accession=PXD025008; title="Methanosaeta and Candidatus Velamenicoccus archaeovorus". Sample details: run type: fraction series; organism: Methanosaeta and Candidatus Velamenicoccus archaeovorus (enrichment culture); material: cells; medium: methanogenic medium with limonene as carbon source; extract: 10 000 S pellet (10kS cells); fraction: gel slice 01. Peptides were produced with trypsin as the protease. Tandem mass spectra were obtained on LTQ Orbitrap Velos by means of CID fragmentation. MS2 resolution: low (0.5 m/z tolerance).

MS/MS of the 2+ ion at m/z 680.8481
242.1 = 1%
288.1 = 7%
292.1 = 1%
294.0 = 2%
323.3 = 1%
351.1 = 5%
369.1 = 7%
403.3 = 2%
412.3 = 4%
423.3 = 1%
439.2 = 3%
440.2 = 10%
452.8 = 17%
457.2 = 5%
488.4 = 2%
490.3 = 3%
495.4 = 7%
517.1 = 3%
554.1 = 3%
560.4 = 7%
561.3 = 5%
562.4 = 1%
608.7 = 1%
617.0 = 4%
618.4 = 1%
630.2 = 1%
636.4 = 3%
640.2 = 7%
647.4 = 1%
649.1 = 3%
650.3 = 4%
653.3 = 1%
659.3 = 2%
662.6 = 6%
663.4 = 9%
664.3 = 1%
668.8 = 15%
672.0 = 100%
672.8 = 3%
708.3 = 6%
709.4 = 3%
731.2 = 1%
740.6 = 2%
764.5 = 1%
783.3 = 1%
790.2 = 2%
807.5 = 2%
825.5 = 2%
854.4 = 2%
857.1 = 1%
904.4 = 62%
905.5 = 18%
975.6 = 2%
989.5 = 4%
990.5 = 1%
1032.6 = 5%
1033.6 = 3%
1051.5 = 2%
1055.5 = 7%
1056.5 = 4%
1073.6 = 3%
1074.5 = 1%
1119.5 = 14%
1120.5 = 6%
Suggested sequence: QLSGAPVM[Oxidation]ASDLR
Probability: 0.99
Alternatives: -
Mods: oxidation on M8
Formula: C56H97N17O20S
Theoretical neutral mass: 1359.6816 Da
Error: -0.0 ppm
Precursor neutral mass: 1359.682 Da
Matched peaks: 288.1 y_2, 403.3 y_3, 490.3 y_4, 561.3 y_5, 708.3 y_6, 807.5 y_7, 904.4 y_8, 452.8 y_8(2+), 975.6 y_9, 488.4 y_9(2+), 1032.6 y_10, 1119.5 y_11, 560.4 y_11(2+), 457.2 b_5, 653.3 b_7, 1073.6 b_11, 369.1 b_4-17, 439.2 b_5-18, 440.2 b_5-17, 636.4 b_7-17, 1055.5 b_11-18, 672.0 prec-18(2+), 562.4 y_5 iso1, 709.4 y_6 iso1, 905.5 y_8 iso1, 1033.6 y_10 iso1, 1074.5 b_11 iso1, 1120.5 y_11 iso1